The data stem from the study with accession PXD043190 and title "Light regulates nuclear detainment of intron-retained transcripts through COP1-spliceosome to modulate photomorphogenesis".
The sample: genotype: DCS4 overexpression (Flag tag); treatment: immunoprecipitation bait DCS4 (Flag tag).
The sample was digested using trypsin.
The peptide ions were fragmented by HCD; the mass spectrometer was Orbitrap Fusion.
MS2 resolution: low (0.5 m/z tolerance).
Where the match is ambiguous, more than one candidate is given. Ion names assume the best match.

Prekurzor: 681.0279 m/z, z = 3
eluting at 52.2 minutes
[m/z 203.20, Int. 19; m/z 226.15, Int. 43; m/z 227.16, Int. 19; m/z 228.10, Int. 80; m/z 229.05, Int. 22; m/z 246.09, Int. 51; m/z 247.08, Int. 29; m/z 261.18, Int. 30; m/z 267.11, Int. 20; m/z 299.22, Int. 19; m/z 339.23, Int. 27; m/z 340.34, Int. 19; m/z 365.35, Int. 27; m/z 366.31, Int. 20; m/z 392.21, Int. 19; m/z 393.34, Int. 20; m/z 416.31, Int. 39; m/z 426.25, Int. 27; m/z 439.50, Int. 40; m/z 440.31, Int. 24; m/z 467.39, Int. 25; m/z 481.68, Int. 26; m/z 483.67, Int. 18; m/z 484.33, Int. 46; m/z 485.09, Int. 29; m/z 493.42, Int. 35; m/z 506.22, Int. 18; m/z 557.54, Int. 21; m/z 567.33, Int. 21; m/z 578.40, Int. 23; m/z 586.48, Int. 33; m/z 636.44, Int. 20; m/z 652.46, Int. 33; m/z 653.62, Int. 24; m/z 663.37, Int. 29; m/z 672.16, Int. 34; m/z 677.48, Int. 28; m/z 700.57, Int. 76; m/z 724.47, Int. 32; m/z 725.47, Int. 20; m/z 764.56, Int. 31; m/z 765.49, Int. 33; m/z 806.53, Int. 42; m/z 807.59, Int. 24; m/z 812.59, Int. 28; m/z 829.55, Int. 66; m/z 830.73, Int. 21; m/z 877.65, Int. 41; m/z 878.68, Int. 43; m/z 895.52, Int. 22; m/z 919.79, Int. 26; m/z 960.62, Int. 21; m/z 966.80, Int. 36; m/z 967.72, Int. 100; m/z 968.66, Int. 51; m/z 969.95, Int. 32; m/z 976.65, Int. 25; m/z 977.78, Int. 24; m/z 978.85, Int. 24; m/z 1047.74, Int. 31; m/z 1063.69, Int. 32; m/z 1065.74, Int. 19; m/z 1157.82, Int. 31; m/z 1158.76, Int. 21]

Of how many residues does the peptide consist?
20 amino acid residues.

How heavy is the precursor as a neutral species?
Evaluating 3 × (m/z − 1.00728) gives 2040.062 Da.

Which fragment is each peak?
- y4, 416.31
- y6 +GI, 586.48
- y7 +N, 700.57
- y8 +E, 829.55
- y9 +F, 976.65
- y10 +S, 1063.69
- b3 +AIN, 299.22
- b6 +AAH, 578.40
- b7 +V, 677.48
- b7(2+), 339.23
- b8 +E, 806.53
- b9 +A, 877.65
- b9(2+), 439.50
- b11 +TS, 1065.74
- b10-H2O, 960.62
- b8 13C, 807.59
- y8 13C, 830.73

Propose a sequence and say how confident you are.
AINAAHVEATSFENGIGLVK (0.99)

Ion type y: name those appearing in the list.
y4, y6, y7, y8, y9 and y10.

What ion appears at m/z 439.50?
The peak at m/z 439.50 belongs to b9(2+), i.e. the first 9 residues (AINAAHVEA), charge 2+.

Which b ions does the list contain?
b3, b6, b7, b8, b9 and b11.

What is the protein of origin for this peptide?
ATP-dependent 6-phosphofructokinase 1 (PFK1, Q9M0F9), residues 243 to 262 (other genes whose proteins hold it: 2).